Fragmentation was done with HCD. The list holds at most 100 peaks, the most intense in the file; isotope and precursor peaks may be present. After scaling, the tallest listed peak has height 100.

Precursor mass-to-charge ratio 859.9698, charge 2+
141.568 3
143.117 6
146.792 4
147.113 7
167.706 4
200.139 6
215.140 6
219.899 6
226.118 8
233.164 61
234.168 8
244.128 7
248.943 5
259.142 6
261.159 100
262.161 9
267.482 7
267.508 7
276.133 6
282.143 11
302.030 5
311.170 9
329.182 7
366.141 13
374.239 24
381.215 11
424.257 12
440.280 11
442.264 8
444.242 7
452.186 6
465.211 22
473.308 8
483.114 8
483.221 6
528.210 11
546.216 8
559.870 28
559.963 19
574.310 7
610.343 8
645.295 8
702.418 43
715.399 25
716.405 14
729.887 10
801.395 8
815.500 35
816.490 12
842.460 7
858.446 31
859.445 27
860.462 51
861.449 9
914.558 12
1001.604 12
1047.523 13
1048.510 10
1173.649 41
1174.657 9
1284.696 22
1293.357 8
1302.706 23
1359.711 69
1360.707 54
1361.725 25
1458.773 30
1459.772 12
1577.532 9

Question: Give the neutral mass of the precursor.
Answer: It is 1717.925 Da, since (m/z − 1.00728) × 2 gives that value.

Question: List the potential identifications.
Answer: FLVGEGDSVITQVLNK
Confidence: 0.99
Alternative assignments: n/a

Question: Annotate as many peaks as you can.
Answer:
* 147.113 = y1
* 215.140 = internal-IT
* 233.164 = a2
* 234.168 = a2 isotope
* 244.128 = y2-NH3
* 261.159 = b2
* 262.161 = b2 isotope
* 311.170 = internal-TQV-H2O
* 329.182 = internal-TQV
* 374.239 = y3
* 442.264 = internal-VITQ
* 473.308 = y4
* 702.418 = y6
* 729.887 = y14++
* 815.500 = y7
* 914.558 = y8
* 1001.604 = y9
* 1173.649 = y11
* 1174.657 = y11 isotope
* 1284.696 = y12-H2O
* 1302.706 = y12
* 1359.711 = y13
* 1360.707 = y13 isotope
* 1458.773 = b14
* 1459.772 = b14 isotope

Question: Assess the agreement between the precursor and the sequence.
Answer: The mass error is 0.0 ppm, as the calculated m/z is 859.9698.

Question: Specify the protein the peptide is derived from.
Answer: PC4 and SFRS1-interacting protein (PSIP1, O75475), residues 427 to 442.

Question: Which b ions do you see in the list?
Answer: b2 and b14.

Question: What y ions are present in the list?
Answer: y1, y3, y4, y6, y7, y8, y9, y11, y12, y13 and y14.